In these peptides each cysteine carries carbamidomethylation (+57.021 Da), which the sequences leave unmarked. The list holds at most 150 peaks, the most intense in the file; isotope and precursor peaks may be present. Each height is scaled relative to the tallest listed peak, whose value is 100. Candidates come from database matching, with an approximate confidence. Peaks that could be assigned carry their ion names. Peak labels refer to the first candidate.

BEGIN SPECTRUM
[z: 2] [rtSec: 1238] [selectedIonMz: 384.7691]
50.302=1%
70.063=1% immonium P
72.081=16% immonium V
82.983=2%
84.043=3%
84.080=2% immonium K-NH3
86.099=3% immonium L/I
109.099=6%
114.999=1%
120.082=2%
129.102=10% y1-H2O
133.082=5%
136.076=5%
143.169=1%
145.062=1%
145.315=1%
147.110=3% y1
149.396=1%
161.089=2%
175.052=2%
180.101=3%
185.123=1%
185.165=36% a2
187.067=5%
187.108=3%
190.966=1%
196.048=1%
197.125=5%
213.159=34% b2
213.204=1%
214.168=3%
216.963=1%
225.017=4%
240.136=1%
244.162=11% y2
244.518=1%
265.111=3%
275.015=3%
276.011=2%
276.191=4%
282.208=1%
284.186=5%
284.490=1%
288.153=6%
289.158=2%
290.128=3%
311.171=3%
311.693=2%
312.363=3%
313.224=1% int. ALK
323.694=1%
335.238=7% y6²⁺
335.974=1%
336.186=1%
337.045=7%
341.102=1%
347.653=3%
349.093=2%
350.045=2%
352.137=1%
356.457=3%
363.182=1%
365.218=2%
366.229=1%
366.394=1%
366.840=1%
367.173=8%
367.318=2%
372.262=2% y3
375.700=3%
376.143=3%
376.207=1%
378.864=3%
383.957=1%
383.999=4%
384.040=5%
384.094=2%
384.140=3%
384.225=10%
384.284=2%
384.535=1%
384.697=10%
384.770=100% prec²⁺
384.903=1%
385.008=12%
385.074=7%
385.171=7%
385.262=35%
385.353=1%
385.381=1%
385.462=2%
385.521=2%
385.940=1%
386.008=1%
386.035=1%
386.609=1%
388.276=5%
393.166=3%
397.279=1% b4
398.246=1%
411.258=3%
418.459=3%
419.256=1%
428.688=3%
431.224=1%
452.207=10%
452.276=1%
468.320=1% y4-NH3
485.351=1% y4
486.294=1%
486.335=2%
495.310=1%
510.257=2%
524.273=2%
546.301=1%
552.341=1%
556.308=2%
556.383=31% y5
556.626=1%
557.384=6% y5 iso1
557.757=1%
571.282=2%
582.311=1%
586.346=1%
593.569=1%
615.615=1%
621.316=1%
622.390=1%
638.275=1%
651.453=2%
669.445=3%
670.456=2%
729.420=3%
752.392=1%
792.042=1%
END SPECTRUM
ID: VLALKPK (0.50) / VIALKPK (0.50)
The sequence fits with Ile and with Leu.
Precursor neutral mass: 767.524 Da

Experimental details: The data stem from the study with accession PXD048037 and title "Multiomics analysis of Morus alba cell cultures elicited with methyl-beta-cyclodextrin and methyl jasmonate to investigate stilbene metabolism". This sample is of Morus alba origin. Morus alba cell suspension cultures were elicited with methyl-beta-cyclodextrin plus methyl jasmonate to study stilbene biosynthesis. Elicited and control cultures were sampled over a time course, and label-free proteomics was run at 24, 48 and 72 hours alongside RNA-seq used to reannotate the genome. Sample conditions: material: suspension culture cells; extract: total protein, phenol extraction, tryptic digest. Proteins were subjected to digestion with trypsin. Tandem mass spectra were obtained on 6550 iFunnel Q-TOF LC/MS by means of CID fragmentation.